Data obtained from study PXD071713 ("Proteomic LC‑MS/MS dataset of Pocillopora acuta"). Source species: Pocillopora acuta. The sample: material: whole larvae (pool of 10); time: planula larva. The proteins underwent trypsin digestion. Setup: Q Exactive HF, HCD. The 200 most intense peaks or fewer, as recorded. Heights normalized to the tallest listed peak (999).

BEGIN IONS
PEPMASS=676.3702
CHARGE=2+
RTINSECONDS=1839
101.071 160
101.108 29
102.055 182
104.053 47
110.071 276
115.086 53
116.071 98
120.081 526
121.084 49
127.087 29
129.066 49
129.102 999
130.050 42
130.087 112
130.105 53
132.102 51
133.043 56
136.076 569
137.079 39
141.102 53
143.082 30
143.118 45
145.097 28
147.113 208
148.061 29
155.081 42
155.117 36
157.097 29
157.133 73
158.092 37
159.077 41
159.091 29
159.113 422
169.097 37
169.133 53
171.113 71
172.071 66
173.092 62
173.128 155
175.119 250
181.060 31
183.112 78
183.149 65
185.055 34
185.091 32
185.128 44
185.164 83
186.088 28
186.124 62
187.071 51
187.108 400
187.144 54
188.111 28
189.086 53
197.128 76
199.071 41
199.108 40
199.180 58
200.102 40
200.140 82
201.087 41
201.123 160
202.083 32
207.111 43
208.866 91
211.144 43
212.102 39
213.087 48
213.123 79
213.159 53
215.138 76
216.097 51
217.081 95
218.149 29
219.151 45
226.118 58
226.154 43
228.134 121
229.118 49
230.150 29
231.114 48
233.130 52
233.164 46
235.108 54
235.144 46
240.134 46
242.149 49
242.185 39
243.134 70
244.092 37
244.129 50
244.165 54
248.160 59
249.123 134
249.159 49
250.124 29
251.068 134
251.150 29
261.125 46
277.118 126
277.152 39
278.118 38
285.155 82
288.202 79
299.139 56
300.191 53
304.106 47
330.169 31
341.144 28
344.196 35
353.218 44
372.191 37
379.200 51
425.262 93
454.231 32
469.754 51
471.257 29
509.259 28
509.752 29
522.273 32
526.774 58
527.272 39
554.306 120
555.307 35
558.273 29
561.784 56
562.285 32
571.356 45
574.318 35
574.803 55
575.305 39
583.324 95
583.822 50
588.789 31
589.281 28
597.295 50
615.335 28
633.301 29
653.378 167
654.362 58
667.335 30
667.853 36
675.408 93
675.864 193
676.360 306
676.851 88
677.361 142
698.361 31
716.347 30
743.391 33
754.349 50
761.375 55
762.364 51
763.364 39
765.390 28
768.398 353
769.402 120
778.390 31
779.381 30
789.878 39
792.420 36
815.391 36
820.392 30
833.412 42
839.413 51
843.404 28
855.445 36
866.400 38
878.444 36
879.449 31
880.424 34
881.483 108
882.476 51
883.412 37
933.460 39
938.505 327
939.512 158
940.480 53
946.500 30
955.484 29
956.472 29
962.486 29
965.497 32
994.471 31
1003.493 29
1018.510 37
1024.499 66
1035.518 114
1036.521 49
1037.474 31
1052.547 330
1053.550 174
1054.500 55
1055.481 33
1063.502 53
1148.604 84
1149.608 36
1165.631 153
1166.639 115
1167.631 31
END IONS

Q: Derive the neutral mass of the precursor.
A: 1350.726 Da, the result of (m/z minus 1.00728) times 2.

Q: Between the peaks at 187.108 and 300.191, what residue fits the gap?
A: The match is leucine or isoleucine (L/I): gap 113.083, residue mass 113.084.

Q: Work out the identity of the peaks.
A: 175.119 = y1 +R, 288.202 = y2 +I, 425.262 = y3 +H, 554.306 = y4 +E, 653.378 = y5 +V, 768.398 = y6 +D, 881.483 = y7 +L, 938.505 = y8 +G, 469.754 = y8^2, 1052.547 = y9 +N, 526.774 = y9^2, 1165.631 = y10 +L, 583.324 = y10^2, 187.108 = b2 +SV, 300.191 = b3 +L, 471.257 = b5 +NG, 158.092 = y1-NH3, 1035.518 = y9-NH3, 1148.604 = y10-NH3, 574.318 = y10-H2O^2, 574.803 = y10-NH3^2, 169.097 = b2-H2O, 454.231 = b5-NH3, 159.113 = a2, 667.853 = parent-NH3^2, 285.155 = int(LNG), 102.055 = immonium E, 110.071 = immonium H, 188.111 = b2 isotope, 527.272 = y9^2 isotope, 555.307 = y4 isotope, 575.305 = y10-NH3^2 isotope, 583.822 = y10^2 isotope, 769.402 = y6 isotope, 939.512 = y8 isotope, 1036.521 = y9-NH3 isotope, 1053.550 = y9 isotope, 1149.608 = y10-NH3 isotope, 1166.639 = y10 isotope

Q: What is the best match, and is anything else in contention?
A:
1) SVLNGLDVEHIR (very strong)

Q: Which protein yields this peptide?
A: ZP domain-containing protein (pdam_00019563, A0A3M6UFF7, Pocillopora damicornis), residues 91 to 102; the same sequence is also encoded elsewhere (other genes: 1).

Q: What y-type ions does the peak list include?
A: y1, y2, y3, y4, y5, y6, y7, y8, y9 and y10.